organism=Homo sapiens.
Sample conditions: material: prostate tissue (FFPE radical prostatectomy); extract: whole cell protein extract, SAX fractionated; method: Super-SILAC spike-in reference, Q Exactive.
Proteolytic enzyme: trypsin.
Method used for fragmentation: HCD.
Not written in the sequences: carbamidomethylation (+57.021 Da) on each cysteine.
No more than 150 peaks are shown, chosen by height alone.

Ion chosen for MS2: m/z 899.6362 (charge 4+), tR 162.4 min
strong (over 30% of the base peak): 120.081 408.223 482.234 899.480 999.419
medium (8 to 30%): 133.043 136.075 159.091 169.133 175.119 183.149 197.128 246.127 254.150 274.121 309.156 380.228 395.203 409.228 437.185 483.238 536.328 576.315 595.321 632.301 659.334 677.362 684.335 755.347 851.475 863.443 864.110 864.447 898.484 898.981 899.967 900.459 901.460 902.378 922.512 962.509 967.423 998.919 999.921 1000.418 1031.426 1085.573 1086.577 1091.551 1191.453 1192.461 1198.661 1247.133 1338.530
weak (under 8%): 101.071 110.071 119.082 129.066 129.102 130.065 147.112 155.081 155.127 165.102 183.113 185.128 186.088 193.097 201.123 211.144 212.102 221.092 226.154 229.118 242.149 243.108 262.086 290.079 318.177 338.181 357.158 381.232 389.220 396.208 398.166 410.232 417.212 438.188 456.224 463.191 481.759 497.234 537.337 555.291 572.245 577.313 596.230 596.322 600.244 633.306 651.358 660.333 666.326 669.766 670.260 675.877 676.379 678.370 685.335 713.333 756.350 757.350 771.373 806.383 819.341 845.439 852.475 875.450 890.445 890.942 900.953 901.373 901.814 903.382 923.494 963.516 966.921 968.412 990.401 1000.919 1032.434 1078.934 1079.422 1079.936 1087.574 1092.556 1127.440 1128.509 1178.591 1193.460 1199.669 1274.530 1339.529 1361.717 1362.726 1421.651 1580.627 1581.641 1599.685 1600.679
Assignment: PGPGVPATWVESCTCPVGYGGQFCEM[Oxidation]CLSGYR (confidence 99%)
Elemental formula: C154H227N41O49S5
Calculated mass: 3594.5135 Da
Bond coverage: 22 of 31
Source protein: Laminin subunit gamma-1 (LAMC1, P11047)
Position in protein: 678-709
Species: Homo sapiens
Observed mass: 3594.516 Da
Order not fixed by the main ion series: P1-G2, P3-G4, P6-A7, C13-T14, P16-Y19, G20-Q22
Annotation:
- 101.071: immonium Q
- 120.081: immonium F
- 133.043: immonium C(cam)
- 136.075: immonium Y
- 155.081: b2
- 159.091: immonium W
- 169.133: int. VP-CO
- 175.119: y1
- 183.113: int. LS-H2O
- 186.088: int. GQ
- 193.097: int. GY-CO
- 197.128: int. VP
- 201.123: int. LS
- 212.102: int. GPG
- 221.092: int. GY
- 229.118: int. VE
- 243.108: int. GGQ
- 246.127: int. CL-CO
- 254.150: int. PGV
- 262.086: int. CT
- 274.121: int. CL
- 290.079: int. CE
- 309.156: b4
- 338.181: y2
- 357.158: int. CPV
- 380.228: a5
- 381.232: a5 isotope
- 395.203: y3
- 396.208: y3 isotope
- 408.223: b5
- 409.228: b5 isotope
- 410.232: b5 2nd isotope
- 417.212: int. PVGY
- 456.224: int. PATW
- 482.234: y4
- 483.238: y4 isotope
- 555.291: int. PATWV
- 576.315: b7
- 595.321: y5
- 596.230: y9 2+
- 596.322: y5 isotope
- 669.766: y10 2+
- 677.362: b8
- 678.370: b8 isotope
- 684.335: int. PATWVE
- 685.335: int. PATWVE isotope
- 755.347: y6
- 756.350: y6 isotope
- 757.350: y6 2nd isotope
- 863.443: b9
- 864.447: b9 isotope
- 902.378: y7
- 903.382: y7 isotope
- 962.509: b10
- 963.516: b10 isotope
- 966.921: y17-CH4SO 2+
- 967.423: y8-CH4SO
- 990.401: y17-NH3 2+
- 998.919: y17 2+
- 999.419: y17 2+ isotope
- 999.921: y17 2+ 2nd isotope
- 1000.418: y17 2+ 3rd isotope
- 1031.426: y8
- 1032.434: y8 isotope
- 1078.934: y18 2+
- 1091.551: b11
- 1092.556: b11 isotope
- 1178.591: b12
- 1191.453: y9
- 1192.461: y9 isotope
- 1193.460: y9 2nd isotope
- 1274.530: y10-CH4SO
- 1338.530: y10
- 1339.529: y10 isotope
- 1421.651: b14-H2O
- 1580.627: y13
- 1581.641: y13 isotope
- 1599.685: b15
- 1600.679: b15 isotope